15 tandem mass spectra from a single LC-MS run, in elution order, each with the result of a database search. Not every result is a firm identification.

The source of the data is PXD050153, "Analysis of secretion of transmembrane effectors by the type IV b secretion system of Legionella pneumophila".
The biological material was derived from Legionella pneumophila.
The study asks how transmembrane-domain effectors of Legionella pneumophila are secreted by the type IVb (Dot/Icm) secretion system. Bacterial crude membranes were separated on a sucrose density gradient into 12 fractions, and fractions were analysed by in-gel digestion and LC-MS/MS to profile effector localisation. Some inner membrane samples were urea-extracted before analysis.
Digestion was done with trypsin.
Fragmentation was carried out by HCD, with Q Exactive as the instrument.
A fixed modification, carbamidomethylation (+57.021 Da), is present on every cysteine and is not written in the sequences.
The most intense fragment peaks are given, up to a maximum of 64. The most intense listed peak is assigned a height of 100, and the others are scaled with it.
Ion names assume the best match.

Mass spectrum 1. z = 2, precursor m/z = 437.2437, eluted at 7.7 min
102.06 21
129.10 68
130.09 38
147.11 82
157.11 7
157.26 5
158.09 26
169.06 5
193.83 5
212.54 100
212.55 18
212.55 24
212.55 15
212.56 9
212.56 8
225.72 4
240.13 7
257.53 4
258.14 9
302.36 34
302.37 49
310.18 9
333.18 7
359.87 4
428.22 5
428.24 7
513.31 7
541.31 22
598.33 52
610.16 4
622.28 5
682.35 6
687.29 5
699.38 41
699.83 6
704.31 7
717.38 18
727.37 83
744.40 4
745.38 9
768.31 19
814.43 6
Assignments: {"imm E": 102.06, "y1-H2O": 129.10, "y1-NH3": 130.09, "y1": 147.11, "y2-H2O": 258.14, "y3": 333.18, "b4": 428.22, "precursor-H2O²⁺": 428.24, "a5": 513.31, "b5": 541.31, "b6": 598.33, "a7": 699.38, "y7": 717.38, "b7": 727.37}
Peptide matches:
#1 RPSSLGEK (confidence 80%)
#2 anything else (confidence 20%)

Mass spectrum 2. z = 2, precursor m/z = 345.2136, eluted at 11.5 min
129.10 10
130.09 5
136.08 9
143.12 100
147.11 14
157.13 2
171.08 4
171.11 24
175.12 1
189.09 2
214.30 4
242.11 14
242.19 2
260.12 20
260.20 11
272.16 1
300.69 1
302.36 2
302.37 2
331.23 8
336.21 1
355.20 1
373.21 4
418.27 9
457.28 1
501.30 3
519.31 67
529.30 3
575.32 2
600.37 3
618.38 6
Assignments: {"y1-H2O": 129.10, "y1-NH3": 130.09, "a2": 143.12, "y1": 147.11, "internal TS-H2O": 171.08, "b2": 171.11, "internal TS": 189.09, "internal TSA-H2O": 242.11, "y2-H2O": 242.19, "internal TSA": 260.12, "y2": 260.20, "b3": 272.16, "y6-H2O²⁺": 300.69, "y3": 331.23, "precursor-H2O²⁺": 336.21, "internal TSAL": 373.21, "y4": 418.27, "y5-H2O": 501.30, "y5": 519.31, "y6-H2O": 600.37, "y6": 618.38}
Peptide matches:
#1 AVTSALK (confidence 98%)
Bond coverage: 6 of 6

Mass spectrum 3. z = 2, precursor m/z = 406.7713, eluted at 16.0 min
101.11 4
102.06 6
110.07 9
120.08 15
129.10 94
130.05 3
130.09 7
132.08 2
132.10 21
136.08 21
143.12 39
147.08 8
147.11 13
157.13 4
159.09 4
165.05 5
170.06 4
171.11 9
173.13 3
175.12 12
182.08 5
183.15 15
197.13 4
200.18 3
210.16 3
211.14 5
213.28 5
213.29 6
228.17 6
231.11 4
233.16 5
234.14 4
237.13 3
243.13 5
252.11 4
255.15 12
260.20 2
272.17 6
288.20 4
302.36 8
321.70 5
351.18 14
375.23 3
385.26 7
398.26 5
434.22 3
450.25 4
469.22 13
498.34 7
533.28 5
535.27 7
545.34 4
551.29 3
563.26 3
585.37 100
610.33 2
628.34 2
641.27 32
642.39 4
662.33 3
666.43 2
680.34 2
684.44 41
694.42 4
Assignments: {"a1": 101.11, "y1-H2O": 129.10, "y1-NH3": 130.09, "y1": 147.11, "y2": 260.20, "b4": 385.26, "precursor-NH3²⁺": 398.26, "b7": 666.43, "y7": 684.44}
Peptide matches:
#1 KAGKAPLK (confidence 50%)
#2 anything else (confidence 50%)

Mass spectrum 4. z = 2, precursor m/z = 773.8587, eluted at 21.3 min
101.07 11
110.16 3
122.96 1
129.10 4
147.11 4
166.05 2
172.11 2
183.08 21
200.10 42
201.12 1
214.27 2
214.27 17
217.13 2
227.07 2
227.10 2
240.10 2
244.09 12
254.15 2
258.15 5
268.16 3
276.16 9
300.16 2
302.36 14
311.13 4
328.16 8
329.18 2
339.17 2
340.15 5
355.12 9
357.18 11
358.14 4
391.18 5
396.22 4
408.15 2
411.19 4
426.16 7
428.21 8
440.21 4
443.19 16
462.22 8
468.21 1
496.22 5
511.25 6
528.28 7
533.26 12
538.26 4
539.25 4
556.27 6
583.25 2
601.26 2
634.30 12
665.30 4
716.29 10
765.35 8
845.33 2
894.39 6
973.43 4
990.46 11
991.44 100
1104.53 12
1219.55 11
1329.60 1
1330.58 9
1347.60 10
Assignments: no assignments
Peptide matches: no confident match

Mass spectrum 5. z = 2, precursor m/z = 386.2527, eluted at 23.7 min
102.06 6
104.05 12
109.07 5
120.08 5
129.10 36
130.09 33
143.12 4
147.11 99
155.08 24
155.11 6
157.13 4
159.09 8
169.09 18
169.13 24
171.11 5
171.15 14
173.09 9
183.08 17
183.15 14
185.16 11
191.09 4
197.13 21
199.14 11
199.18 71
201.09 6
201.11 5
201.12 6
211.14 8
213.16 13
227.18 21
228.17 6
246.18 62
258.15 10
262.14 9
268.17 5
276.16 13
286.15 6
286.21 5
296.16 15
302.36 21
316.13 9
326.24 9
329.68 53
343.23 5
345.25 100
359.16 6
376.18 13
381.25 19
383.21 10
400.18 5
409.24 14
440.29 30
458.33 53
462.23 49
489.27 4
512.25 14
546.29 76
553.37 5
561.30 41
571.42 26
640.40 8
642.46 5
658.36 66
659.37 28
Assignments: {"a1": 102.06, "y1-H2O": 129.10, "y1-NH3": 130.09, "y1": 147.11, "a2": 173.09, "b2-H2O": 183.08, "b2": 201.09, "y2-H2O": 228.17, "y2": 246.18, "y5²⁺": 286.21, "b3-H2O": 296.16, "internal LIV": 326.24, "y3": 345.25, "b4-H2O": 409.24, "y4": 458.33, "y5": 571.42, "y6": 642.46}
Peptide matches:
#1 EALIVVK (confidence 98%)
Bond coverage: 6 of 6

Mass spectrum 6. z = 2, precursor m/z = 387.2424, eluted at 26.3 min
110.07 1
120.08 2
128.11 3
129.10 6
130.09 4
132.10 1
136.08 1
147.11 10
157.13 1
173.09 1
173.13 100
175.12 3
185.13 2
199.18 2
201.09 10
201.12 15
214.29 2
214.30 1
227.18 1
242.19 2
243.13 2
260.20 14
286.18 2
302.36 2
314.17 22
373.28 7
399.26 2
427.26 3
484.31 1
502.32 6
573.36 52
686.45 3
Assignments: {"y1-H2O": 129.10, "y1-NH3": 130.09, "y1": 147.11, "internal LA-CO": 157.13, "internal AE-CO": 173.09, "a2": 173.13, "internal LA": 185.13, "internal II-CO": 199.18, "internal AE": 201.09, "b2": 201.12, "internal II": 227.18, "y2-H2O": 242.19, "internal EI": 243.13, "y2": 260.20, "internal LAE": 314.17, "y3": 373.28, "internal LAEI": 427.26, "y4-H2O": 484.31, "y4": 502.32, "y5": 573.36, "y6": 686.45}
Peptide matches:
#1 SLAEIIK (confidence 95%)
Bond coverage: 6 of 6

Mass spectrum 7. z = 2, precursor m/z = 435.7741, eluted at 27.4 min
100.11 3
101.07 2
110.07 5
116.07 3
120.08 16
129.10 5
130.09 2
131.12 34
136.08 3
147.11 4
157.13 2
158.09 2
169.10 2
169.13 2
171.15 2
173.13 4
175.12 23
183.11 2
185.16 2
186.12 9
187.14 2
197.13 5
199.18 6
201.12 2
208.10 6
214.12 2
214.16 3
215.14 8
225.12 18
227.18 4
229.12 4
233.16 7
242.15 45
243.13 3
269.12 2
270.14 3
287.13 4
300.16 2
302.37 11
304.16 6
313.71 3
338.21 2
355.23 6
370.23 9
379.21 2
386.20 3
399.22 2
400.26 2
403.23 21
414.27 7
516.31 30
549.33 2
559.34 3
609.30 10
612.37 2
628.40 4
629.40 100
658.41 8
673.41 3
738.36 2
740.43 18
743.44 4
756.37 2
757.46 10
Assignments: {"imm Q": 101.07, "y1-NH3": 158.09, "y1": 175.12, "internal LI-CO": 199.18, "internal VE-CO": 201.12, "a2": 214.16, "b2-NH3": 225.12, "internal LI": 227.18, "internal VE": 229.12, "b2": 242.15, "y2-NH3": 287.13, "y2": 304.16, "b3-NH3": 338.21, "b3": 355.23, "y6-H2O²⁺": 370.23, "y3-NH3": 386.20, "y3": 403.23, "y4": 516.31, "y5-NH3": 612.37, "y5": 629.40, "y6-NH3": 740.43, "y6": 757.46}
Peptide matches:
#1 LQLIVER (confidence 98%)
Bond coverage: 6 of 6

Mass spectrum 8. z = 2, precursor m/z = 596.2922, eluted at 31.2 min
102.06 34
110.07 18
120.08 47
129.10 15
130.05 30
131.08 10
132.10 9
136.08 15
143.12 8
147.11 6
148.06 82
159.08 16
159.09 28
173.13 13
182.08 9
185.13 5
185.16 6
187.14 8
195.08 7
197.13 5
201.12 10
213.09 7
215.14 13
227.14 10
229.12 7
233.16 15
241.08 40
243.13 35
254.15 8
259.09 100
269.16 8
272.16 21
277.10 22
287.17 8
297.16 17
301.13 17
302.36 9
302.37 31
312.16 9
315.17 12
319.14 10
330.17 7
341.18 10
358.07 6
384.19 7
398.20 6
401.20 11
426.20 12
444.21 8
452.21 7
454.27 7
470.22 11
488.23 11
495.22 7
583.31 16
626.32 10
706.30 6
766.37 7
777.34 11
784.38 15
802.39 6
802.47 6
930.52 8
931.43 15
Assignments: {"imm E": 102.06, "y1-H2O": 130.05, "a2": 131.08, "y1": 148.06, "b2": 159.08, "b3-H2O": 254.15, "y2-H2O": 259.09, "b3": 272.16, "y2": 277.10, "internal IES-H2O": 312.16, "internal SLGG": 315.17, "internal IES": 330.17, "b4": 401.20, "b5-H2O": 470.22, "b5": 488.23, "b6-H2O": 583.31, "b9-H2O": 784.38, "b9": 802.39}
Peptide matches:
#1 SAIESLGGSIEE (confidence 98%)
Bond coverage: 7 of 11

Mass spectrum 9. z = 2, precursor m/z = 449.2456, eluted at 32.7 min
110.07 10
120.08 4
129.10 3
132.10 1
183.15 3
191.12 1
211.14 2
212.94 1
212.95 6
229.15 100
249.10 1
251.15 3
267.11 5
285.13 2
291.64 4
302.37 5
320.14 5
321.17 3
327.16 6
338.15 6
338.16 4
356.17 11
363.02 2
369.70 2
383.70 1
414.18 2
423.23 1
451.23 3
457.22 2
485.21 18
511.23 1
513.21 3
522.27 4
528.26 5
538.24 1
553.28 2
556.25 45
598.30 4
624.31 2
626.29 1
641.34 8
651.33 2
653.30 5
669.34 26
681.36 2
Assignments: no assignments
Peptide matches: no reliable match

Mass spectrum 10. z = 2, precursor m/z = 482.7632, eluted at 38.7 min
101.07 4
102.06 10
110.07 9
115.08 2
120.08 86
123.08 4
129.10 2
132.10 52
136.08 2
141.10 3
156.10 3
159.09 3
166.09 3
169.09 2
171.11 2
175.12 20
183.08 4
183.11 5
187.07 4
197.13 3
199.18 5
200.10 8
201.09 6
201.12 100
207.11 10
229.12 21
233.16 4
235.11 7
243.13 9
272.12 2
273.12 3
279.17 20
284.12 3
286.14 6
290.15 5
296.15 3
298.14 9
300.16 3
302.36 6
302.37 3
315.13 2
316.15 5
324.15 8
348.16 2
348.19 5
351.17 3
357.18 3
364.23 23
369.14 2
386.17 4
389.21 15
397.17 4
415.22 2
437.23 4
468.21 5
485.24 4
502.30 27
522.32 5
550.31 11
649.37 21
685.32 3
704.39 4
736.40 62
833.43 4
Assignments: {"imm F": 120.08, "y1": 175.12, "a2": 201.12, "internal SF-CO": 207.11, "b2": 229.12, "internal SF": 235.11, "y2-NH3": 273.12, "y2": 290.15, "b3-H2O": 298.14, "b3": 316.15, "internal LSF": 348.19, "y3": 389.21, "y4": 502.30, "y5": 649.37, "y6": 736.40}
Peptide matches:
#1 DLSFLVDR (confidence 90%)
Bond coverage: 6 of 7

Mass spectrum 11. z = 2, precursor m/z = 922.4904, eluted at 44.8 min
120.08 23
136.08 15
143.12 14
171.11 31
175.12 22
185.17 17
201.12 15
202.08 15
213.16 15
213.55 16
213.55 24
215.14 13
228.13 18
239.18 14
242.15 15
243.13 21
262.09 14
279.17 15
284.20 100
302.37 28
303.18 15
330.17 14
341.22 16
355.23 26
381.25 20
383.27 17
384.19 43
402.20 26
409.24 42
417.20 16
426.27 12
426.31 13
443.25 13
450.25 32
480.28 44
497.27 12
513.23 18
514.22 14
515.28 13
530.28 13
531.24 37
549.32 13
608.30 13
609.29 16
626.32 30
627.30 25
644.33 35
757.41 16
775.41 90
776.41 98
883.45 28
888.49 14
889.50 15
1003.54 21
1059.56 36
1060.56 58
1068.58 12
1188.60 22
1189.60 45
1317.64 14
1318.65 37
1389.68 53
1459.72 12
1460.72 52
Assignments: no assignments
Peptide matches: no peptide assigned

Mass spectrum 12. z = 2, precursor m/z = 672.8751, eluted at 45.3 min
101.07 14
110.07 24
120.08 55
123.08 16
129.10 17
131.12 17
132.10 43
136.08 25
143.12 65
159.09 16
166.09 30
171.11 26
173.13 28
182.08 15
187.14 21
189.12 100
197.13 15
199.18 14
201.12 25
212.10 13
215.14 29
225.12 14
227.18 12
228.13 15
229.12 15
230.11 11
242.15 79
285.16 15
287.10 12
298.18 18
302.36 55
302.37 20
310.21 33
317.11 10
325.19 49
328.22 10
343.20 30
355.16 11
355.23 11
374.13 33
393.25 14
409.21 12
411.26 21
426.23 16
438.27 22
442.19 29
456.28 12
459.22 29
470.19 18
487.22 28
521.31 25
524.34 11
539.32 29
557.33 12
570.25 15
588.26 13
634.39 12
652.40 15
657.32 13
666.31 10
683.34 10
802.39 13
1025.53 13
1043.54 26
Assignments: no assignments
Peptide matches: unidentified

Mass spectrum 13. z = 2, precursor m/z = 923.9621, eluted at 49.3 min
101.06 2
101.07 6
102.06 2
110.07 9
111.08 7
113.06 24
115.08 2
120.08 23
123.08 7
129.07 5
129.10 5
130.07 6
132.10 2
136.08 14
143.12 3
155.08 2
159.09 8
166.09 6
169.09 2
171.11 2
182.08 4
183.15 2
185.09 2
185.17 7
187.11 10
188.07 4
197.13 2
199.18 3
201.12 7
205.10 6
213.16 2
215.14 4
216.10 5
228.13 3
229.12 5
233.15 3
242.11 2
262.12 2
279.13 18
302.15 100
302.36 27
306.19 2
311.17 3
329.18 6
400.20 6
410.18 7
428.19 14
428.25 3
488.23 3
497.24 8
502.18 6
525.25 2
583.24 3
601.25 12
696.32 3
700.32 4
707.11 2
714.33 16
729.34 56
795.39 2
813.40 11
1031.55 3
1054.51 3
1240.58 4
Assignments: no assignments
Peptide matches: none found

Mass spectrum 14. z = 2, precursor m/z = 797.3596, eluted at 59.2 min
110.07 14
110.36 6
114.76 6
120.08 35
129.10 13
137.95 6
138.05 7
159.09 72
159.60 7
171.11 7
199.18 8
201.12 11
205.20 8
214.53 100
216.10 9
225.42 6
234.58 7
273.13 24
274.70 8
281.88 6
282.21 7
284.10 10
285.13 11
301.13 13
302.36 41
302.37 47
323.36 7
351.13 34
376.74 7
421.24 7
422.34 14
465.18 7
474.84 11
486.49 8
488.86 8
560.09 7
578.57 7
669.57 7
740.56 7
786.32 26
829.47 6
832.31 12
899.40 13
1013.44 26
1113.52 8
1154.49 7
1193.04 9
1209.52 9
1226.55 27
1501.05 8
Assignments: no assignments
Peptide matches: unknown

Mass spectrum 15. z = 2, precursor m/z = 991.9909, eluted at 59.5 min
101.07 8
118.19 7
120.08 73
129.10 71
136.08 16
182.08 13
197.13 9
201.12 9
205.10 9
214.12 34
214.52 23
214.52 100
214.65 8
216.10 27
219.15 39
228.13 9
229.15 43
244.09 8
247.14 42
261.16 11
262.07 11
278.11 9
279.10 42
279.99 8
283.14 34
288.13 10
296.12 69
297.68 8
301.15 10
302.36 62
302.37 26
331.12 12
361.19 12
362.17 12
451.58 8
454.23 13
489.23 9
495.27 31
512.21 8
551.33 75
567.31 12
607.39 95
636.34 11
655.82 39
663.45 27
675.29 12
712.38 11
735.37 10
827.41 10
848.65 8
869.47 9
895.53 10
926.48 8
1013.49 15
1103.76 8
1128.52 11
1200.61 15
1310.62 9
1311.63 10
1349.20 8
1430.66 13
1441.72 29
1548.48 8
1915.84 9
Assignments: no assignments
Peptide matches: unknown